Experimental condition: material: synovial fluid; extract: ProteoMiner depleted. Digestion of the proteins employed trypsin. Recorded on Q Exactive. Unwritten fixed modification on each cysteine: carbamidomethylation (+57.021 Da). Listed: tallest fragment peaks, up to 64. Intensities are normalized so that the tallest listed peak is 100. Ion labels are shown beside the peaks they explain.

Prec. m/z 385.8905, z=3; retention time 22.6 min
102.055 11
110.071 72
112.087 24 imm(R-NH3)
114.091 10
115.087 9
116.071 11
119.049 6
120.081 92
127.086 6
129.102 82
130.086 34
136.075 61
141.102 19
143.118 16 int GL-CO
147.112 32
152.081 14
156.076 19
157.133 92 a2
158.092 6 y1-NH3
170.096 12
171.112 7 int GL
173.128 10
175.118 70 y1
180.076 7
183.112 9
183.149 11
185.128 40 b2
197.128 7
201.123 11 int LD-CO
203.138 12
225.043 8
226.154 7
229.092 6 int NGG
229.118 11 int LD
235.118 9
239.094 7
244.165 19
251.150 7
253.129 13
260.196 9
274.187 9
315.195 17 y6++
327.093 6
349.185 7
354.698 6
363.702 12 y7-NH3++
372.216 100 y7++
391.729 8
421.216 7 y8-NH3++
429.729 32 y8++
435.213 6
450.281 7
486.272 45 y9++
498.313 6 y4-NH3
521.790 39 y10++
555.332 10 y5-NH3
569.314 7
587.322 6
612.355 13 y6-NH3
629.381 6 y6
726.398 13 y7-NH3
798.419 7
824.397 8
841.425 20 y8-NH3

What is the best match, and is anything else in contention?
{"LALDNGGLARR": 0.99}

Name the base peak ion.
That peak, m/z 372.216, is y7++: the last 7 residues (NGGLARR), charge 2+.